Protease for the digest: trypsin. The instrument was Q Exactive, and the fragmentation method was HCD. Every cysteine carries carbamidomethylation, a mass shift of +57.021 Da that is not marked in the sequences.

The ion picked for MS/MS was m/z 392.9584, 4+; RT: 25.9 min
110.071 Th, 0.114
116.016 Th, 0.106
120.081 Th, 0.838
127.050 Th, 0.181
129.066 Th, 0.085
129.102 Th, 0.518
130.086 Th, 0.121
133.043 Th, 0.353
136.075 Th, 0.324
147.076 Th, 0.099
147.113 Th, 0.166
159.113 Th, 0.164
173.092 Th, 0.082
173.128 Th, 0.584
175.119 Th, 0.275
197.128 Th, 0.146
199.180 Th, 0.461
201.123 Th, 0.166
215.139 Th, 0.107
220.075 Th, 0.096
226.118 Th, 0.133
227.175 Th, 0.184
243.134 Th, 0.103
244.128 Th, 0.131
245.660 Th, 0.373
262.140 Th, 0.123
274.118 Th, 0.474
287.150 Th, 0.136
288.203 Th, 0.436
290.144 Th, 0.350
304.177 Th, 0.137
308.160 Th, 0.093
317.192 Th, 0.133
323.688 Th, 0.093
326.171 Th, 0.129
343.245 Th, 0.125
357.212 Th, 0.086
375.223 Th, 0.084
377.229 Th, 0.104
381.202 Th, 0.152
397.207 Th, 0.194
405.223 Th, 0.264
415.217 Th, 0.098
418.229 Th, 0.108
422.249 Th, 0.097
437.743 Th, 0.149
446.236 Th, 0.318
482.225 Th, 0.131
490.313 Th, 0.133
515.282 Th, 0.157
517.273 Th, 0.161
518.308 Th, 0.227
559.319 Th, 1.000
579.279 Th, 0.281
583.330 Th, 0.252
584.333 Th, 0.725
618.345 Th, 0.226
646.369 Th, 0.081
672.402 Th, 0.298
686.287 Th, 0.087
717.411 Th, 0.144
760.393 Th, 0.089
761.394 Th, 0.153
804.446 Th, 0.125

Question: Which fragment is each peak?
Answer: 147.113 y1, 262.140 y2, 375.223 y3, 618.345 y5, 717.411 y6, 804.446 y7, 304.177 b2, 405.223 b3, 518.308 b4, 129.102 y1-H2O, 130.086 y1-NH3, 244.128 y2-H2O, 357.212 y3-H2O, 287.150 b2-NH3, 377.229 a3, 490.313 a4, 120.081 F immonium, 133.043 C(cam) immonium

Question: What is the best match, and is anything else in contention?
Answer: FRTICSSVDKLDK
Chance of being right: 0.99
Other possibilities: none